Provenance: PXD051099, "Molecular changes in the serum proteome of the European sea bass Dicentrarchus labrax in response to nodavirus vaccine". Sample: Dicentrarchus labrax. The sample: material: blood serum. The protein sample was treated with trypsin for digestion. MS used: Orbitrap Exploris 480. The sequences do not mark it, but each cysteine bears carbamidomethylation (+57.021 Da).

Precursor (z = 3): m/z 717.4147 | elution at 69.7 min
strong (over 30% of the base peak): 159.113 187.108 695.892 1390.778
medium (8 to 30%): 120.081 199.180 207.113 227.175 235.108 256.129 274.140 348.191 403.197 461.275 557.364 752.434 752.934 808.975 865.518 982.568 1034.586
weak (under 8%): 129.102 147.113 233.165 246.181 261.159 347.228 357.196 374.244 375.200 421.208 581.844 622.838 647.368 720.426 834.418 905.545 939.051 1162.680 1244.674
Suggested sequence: SVSFIIIPMKEGKYPITVK (very strong)
Modifications: none | Chemical formula: C102H168N22O26S | Monoisotopic mass: 2149.2221 Da | Bonds covered: 14 of 18 | Taxon: Dicentrarchus labrax | Neutral mass: 2149.222 Da | Order not shown by the fragments: S1-V2, P8-M9, G12-K13, P15-I16
Matched peaks:
120.081 immonium F
129.102 y1-H2O+
147.113 y1+
159.113 a2+
187.108 b2+
199.180 int II-CO
207.113 int SF-CO
227.175 int II
233.165 int FI-CO
235.108 int SF
246.181 y2+
256.129 b3-H2O+
261.159 int FI
274.140 b3+
347.228 y3+
348.191 int SFI
357.196 int PMK
374.244 int FII
403.197 b4-H2O+
421.208 b4+
461.275 int SFII
557.364 y5+
581.844 y10++
695.892 y12++
720.426 y6+
752.434 y13++
752.934 y13++ isotope
808.975 y14++
865.518 y15++
905.545 y8+
939.051 y16++
982.568 y17++
1034.586 y9+
1162.680 y10+
1390.778 y12+